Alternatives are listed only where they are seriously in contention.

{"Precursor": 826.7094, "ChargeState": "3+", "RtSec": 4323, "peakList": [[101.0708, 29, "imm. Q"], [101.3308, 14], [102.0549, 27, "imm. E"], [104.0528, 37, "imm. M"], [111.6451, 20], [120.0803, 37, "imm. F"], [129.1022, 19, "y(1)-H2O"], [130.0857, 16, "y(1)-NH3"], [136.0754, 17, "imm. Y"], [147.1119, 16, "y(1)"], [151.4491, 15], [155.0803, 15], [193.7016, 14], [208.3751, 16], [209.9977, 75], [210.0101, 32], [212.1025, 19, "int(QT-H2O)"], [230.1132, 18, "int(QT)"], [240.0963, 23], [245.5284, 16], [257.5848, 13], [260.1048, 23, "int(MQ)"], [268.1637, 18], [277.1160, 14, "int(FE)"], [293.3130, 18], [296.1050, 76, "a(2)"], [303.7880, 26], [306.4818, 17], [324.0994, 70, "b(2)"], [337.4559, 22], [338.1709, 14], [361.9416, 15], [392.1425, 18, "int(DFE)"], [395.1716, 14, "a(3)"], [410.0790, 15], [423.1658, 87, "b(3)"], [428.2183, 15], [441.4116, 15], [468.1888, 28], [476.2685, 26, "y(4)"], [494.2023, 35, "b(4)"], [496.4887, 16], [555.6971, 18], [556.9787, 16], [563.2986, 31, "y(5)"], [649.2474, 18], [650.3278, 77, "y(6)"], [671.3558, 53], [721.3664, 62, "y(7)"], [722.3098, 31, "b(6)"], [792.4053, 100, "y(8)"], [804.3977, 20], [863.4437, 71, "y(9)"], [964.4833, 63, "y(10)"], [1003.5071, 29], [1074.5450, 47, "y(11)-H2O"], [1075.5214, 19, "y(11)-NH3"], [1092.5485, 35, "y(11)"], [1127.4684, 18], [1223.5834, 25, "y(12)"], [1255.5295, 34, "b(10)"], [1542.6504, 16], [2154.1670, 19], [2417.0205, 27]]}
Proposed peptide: C[Carbamidomethyl]YVALDFEQEMQTAAASSSLEK
Confidence in the match: 0.99
Alternatives: n/a
Precursor mass error: -1.1 ppm | Neutral mass: 2477.106 Da | Residues the ladder does not order: C1-Y2, L5-D6, F7-E10, S19-E21

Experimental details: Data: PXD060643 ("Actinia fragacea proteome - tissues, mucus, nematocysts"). Sample organism: Actinia fragacea. Experimental condition: extract: SDT buffer protein extract, trypsin digest. Digestion of the proteins employed trypsin. Which instrument and fragmentation? Q Exactive HF and HCD.